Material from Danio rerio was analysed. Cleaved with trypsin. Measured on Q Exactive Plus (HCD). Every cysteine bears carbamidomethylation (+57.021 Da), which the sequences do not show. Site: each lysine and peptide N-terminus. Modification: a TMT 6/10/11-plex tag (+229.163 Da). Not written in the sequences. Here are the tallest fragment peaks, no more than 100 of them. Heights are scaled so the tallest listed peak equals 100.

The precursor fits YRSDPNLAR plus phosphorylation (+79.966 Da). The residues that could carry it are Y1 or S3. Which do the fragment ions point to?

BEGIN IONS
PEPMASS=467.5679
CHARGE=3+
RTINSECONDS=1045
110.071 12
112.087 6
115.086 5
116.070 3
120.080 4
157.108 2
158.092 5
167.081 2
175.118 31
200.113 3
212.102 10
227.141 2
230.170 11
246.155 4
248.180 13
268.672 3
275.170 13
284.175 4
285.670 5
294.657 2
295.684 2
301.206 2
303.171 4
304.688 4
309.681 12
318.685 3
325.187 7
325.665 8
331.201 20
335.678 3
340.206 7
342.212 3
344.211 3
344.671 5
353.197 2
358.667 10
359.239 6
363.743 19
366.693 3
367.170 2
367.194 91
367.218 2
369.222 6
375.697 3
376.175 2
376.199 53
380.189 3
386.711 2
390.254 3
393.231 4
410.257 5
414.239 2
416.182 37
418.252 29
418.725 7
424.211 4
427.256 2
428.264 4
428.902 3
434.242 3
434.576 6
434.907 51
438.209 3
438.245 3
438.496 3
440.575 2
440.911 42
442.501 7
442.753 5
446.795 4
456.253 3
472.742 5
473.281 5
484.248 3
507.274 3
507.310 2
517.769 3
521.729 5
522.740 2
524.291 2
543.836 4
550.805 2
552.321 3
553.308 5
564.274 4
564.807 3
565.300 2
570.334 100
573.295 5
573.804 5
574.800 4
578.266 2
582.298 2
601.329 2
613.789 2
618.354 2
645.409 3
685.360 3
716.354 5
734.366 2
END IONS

b2++ at 275.170 and b1 at 393.231: consistent with S3, not with Y1. So it is S3: YRS(ph)DPNLAR.

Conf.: 0.99
Peak identities:
* 175.118 = y1
* 246.155 = y2
* 359.239 = y3
* 473.281 = y4
* 570.334 = y5
* 285.670 = y5++
* 685.360 = y6
* 393.231 = b1
* 275.170 = b2++
* 358.667 = b3++
* 416.182 = b4++
* 521.729 = b6++
* 578.266 = b7++
* 613.789 = b8++
* 157.108 = y1-H2O
* 158.092 = y1-NH3
* 342.212 = y3-NH3
* 456.253 = y4-NH3
* 553.308 = y5-NH3
* 618.354 = b3-H3PO4
* 309.681 = b3-H3PO4++
* 367.194 = b4-H3PO4++
* 472.742 = b6-H3PO4++
* 564.807 = b8-H3PO4++
* 434.907 = p-H3PO4+++
* 212.102 = int. PN
* 325.187 = int. PNL
* 112.087 = imm(R-NH3)
* 230.170 = intact tag